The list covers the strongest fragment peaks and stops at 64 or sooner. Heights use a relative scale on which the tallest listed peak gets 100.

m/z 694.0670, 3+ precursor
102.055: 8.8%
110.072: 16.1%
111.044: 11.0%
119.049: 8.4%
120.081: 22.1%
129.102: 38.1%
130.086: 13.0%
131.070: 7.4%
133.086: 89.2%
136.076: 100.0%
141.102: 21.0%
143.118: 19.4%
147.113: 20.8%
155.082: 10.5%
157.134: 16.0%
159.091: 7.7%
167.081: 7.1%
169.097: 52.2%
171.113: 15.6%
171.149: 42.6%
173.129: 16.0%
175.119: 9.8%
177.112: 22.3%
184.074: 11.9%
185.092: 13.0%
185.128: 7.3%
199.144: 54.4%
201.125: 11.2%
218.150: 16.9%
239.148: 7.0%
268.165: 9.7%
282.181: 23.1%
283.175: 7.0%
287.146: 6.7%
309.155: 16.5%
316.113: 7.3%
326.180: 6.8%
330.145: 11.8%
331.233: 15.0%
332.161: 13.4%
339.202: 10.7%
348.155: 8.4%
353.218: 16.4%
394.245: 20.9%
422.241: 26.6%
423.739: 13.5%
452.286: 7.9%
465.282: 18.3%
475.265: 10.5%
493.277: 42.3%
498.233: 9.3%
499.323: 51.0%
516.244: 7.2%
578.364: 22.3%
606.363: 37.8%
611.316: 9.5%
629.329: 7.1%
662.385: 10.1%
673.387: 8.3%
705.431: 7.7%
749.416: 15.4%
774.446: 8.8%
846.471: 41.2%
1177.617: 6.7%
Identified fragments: imm Y = 136.076, b2 = 199.144, y5 = 499.323, a2 = 171.149, int PGPGLA = 493.277, y8 = 846.471, y1-18 = 129.102, b7 = 606.363, int PGPGL = 422.241, int ALP = 282.181, a7 = 578.364, y1 = 147.113, y2 = 218.150, int PGPG = 309.155, int VVPG = 353.218, y7 = 749.416, y3 = 331.233, y8(2+) = 423.739, int PAY = 332.161, y1-17 = 130.086, int YPS-18 = 330.145, y2-17 = 201.125, int PGLA = 339.202, y6 = 662.385, int PGL = 268.165, int YPS = 348.155, b5 = 452.286, int PAYPS = 516.244, int PSYPAL = 629.329, y11 = 1177.617
Candidates, best first:
  VVVPGPGLALPAYPSYPALAK (almost certain)
Modifications: none | Error: +1.1 ppm | Share of listed intensity explained: 58% | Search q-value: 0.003

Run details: Sample species: Drosophila melanogaster. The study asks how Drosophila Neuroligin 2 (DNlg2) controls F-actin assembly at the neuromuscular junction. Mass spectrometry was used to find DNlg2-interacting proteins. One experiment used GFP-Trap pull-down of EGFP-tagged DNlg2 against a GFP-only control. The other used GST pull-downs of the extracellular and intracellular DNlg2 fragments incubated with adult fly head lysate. Sample details: extract: affinity pull-down. Digestion was done with trypsin. Instrument: Q Exactive; fragmentation: HCD.